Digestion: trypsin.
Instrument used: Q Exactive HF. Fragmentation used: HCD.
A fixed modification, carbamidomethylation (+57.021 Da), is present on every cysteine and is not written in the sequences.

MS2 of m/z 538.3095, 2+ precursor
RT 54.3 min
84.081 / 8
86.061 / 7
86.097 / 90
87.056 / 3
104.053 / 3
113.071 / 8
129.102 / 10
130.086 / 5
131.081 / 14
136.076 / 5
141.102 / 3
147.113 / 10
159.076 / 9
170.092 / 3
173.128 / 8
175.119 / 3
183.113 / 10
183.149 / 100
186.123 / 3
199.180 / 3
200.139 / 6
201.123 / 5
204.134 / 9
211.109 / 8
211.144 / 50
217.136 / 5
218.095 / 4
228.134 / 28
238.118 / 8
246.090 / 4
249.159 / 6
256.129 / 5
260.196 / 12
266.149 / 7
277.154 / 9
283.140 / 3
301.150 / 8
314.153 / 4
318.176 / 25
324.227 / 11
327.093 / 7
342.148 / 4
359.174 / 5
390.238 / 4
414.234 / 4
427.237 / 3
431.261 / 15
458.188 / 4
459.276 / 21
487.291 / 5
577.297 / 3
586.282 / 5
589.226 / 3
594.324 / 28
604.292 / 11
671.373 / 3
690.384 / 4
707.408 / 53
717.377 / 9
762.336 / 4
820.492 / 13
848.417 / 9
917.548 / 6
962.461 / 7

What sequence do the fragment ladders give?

Precursor neutral mass is 1074.604 Da (m/z 538.3095, charge state 2+).

y ladder, starting at 19.018 for water plus a proton, read from the C-terminus:
y1 147.113: +128.095 = K
y2 204.134: +57.021 = G
y3 318.176: +114.042 = N
y4 431.261: +113.085 = L/I
y5 594.324: +163.063 = Y
y6 707.408: +113.084 = L/I
y7 820.492: +113.084 = L/I
y8 917.548: +97.056 = P
Remainder from the last y ion to MH+: 158.06 = perhaps A + S, or G + T (order unknown)

b ions, from the N-terminus, starting at a proton (1.007):
b2 159.076: +158.069 = perhaps A + S, or G + T (order unknown)
b3 256.129: +97.053 = P

From these steps alone: <gap 158.069>PLLYLNGK. I and L are not distinguished.

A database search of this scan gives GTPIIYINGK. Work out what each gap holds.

158.069 = GT (calculated 158.069)
The whole peptide comes to 1074.607 Da, against 1074.604 measured.

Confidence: confident
Fragment matches: {"147.11": "y1", "204.13": "y2", "318.18": "y3", "431.26": "y4", "594.32": "y5", "707.41": "y6", "820.49": "y7", "917.55": "y8", "459.28": "y8^2", "159.08": "b2", "256.13": "b3", "129.10": "y1-H2O", "130.09": "y1-NH3", "186.12": "y2-H2O", "301.15": "y3-NH3", "414.23": "y4-NH3", "577.30": "y5-NH3", "690.38": "y6-NH3", "238.12": "b3-H2O", "131.08": "a2", "228.13": "a3", "183.15": "int(PI-CO)", "211.14": "int(PI)", "249.16": "int(IY-CO)", "277.15": "int(IY)", "324.23": "int(PII)", "390.24": "int(IIY)", "487.29": "int(PIIY)", "84.08": "immonium K-NH3", "86.10": "immonium L/I", "87.06": "immonium N", "136.08": "immonium Y"}